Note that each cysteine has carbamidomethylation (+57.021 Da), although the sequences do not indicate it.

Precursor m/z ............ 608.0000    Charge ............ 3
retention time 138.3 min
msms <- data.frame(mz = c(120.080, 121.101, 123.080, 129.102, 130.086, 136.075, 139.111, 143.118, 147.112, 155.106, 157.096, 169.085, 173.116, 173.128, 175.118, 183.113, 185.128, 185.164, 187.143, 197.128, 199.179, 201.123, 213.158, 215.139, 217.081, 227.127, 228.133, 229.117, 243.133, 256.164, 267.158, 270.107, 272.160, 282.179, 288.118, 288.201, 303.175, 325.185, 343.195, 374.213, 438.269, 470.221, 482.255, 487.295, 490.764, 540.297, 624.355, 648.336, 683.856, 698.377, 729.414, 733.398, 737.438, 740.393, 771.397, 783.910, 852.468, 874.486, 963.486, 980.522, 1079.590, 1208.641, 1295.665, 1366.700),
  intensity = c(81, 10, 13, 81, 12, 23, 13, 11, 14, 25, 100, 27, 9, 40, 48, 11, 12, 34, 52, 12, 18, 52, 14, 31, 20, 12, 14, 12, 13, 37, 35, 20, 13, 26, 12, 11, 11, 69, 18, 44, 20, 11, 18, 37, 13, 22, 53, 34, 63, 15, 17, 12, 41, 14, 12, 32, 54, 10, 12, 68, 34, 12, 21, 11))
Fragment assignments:
- a1, 129.102
- b1, 157.096
- int. SL-CO, 173.128
- y1, 175.118
- int. SL-H2O, 183.113
- int. LA, 185.128
- int. SL, 201.123
- int. SE, 217.081
- int. VQ, 228.133
- int. EV, 229.117
- b2, 256.164
- int. ASE-H2O, 270.107
- int. SLA, 272.160
- int. ASE, 288.118
- y2, 303.175
- b3-H2O, 325.185
- b3, 343.195
- y3, 374.213
- b4-H2O, 438.269
- y8-NH3²⁺, 482.255
- y4, 487.295
- y8²⁺, 490.764
- y9²⁺, 540.297
- y5, 624.355
- y11²⁺, 648.336
- y12²⁺, 683.856
- y6, 737.438
- y13²⁺, 740.393
- y14²⁺, 783.910
- y7, 852.468
- y8, 980.522
- y9, 1079.590
- y10, 1208.641
- y11, 1295.665
- y12, 1366.700
Candidate: [+43.0058]-LVSLASEVQDLHLAQR - fairly confident, 90%
Molecular formula: C78H132N24O26; Error: +2.0 ppm; Intensity explained: 66%; Order taken from the database: none

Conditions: Taxonomy: Homo sapiens. Sample conditions: run type: fraction series; strain: HEK293; material: cells; dose: 1 mg peptide; fraction: 02. Protein digestion was performed with trypsin. Precursors were fragmented using HCD.